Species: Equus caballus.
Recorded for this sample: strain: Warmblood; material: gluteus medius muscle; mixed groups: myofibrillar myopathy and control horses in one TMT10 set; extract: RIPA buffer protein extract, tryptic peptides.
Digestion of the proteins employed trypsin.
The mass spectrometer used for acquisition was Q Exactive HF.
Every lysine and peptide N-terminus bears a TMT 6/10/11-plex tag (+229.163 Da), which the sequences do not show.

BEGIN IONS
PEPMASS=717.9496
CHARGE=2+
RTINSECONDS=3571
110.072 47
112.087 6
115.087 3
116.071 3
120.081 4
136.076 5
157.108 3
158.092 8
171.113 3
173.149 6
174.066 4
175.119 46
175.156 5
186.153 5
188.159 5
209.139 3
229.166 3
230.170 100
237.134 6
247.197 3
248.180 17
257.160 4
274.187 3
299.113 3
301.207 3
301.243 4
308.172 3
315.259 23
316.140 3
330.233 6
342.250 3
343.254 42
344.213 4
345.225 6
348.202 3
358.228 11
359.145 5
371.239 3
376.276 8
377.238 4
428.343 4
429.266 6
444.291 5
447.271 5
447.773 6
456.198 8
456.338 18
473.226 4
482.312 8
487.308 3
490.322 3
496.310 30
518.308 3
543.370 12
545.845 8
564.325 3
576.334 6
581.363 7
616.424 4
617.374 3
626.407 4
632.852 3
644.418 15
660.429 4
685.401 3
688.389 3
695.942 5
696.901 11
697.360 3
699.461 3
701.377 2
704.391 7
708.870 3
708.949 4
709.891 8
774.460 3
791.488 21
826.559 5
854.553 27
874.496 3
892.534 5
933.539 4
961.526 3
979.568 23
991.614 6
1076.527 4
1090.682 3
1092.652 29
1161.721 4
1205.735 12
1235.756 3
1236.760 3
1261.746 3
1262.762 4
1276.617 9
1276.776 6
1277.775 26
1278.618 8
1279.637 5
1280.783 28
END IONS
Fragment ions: 175.12 is y1 +R, 274.19 is y2 +V, 345.23 is y3 +A, 444.29 is y4 +V, 791.49 is y7 +PLH, 892.53 is y8 +T, 979.57 is y9 +S, 1092.65 is y10 +L, 343.25 is b1 +L, 456.34 is b2 +L, 543.37 is b3 +S, 644.42 is b4 +T, 854.55 is b6 +PL, 991.61 is b7 +H, 496.31 is b7²⁺, 1090.68 is b8 +V, 545.85 is b8²⁺, 1161.72 is b9 +A, 157.11 is y1-H2O, 158.09 is y1-NH3, 257.16 is y2-NH3, 564.33 is y5-NH3, 774.46 is y7-NH3, 626.41 is b4-H2O, 487.31 is b7-H2O²⁺, 315.26 is a1, 428.34 is a2, 616.42 is a4, 826.56 is a6, 708.95 is precursor-H2O²⁺, 171.11 is int. VA, 209.14 is int. HV-CO, 237.13 is int. HV, 308.17 is int. HVA, 348.20 is int. PLH, 447.27 is int. PLHV, 518.31 is int. PLHVA, 617.37 is int. PLHVAV, 110.07 is imm(H), 112.09 is imm(R-NH3), 230.17 is tag ion
Call: LLSTPLHVAVR
How sure: 99%
Other possibilities: n/a
PTMs: only the fixed ones | Formula: C63[13C]4H116N17[15N]O16 | Calculated monoisotopic mass: 1433.8921 Da | Explained intensity: 62% | Cleavages seen: 9 of 10